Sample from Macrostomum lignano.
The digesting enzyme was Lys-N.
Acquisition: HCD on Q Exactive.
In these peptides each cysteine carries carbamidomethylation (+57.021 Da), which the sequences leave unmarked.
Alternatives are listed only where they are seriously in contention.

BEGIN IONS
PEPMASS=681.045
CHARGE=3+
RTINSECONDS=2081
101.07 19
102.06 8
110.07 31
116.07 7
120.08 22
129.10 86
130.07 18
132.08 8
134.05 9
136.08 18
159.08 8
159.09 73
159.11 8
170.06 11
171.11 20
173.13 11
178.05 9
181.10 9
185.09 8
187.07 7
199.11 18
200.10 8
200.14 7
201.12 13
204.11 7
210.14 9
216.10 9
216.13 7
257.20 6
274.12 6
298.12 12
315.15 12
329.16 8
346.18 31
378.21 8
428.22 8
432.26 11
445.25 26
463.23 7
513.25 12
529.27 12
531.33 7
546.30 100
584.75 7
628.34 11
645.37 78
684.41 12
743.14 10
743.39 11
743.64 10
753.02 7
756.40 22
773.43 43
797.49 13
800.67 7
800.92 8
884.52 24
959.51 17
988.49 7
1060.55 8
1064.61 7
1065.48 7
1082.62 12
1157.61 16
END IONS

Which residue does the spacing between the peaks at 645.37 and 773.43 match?
Taking the difference yields 128.06, in agreement with glutamine (Q), residue mass 128.06.

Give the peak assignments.
346.18 y3 +GRN
445.25 y4 +V
546.30 y5 +T
645.37 y6 +V
773.43 y7 +Q
959.51 y8 +W
1060.55 y9 +T
1157.61 y10 +P
257.20 b2 +KK
129.10 b2++
684.41 b6
797.49 b7 +L
884.52 b8 +S
1082.62 b10 +PT
329.16 y3-NH3
529.27 y5-NH3
628.34 y6-NH3
756.40 y7-NH3
378.21 y7-H2O++
1064.61 b10-H2O
159.08 internal DA-CO
171.11 internal PT-CO
173.13 internal LS-CO
181.10 internal PT-H2O
185.09 internal SP
187.07 internal DA
199.11 internal PT
200.10 internal AQ
201.12 internal LS
315.15 internal WQ
513.25 internal PTWQ
101.07 imm(Q)
159.09 imm(W)

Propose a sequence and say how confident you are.
KKLDAQLSPTWQVTVGRN
Est. probability: 0.99

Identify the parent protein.
Dynein light chain (A0A1I8FXY0), residues 110 to 127; it is shared, with other genes numbering 3.